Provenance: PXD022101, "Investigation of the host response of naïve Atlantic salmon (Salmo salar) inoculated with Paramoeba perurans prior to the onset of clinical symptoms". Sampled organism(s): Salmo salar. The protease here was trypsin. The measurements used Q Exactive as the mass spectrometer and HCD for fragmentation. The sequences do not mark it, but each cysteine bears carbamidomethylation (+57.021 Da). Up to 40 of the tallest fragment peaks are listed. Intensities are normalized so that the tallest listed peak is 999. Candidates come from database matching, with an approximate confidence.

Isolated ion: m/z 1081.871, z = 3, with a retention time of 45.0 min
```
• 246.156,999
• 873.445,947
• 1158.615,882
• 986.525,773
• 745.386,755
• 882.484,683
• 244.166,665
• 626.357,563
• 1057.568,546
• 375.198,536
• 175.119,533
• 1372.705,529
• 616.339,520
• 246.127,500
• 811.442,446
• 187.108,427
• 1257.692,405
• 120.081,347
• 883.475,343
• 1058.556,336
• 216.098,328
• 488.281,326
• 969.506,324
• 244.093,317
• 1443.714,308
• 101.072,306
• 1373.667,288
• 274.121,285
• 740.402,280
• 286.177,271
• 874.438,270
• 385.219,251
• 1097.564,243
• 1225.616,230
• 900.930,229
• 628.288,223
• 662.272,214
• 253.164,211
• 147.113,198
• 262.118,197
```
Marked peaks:
* 101.072 = imm Q
* 120.081 = imm F
* 175.119 = y1
* 216.098 = int. SQ
* 244.093 = int. NE
* 246.156 = y2
* 253.164 = b2-NH3
* 262.118 = int. FN
* 286.177 = int. TAL
* 375.198 = y3
* 385.219 = b3
* 488.281 = y4
* 616.339 = y5
* 626.357 = b5
* 740.402 = b6
* 745.386 = y6
* 811.442 = b7
* 873.445 = y7
* 882.484 = b8
* 900.930 = b16^2
* 969.506 = b9
* 986.525 = y8
* 1057.568 = y9
* 1097.564 = b10
* 1158.615 = y10
* 1225.616 = b11
* 1257.692 = y11
* 1372.705 = b12
* 1373.667 = y25^2
Putative peptide: LRDIQNAASQQFNENAADVTALQEQLEAR [99%]
Molecular formula: C135H219N43O50 | Theoretical neutral mass: 3242.5916 Da | Bond coverage: 22 of 28 | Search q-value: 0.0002 | Organism: Salmo salar | Stretches of unproven order: L1-D3, N13-A16, A17-D18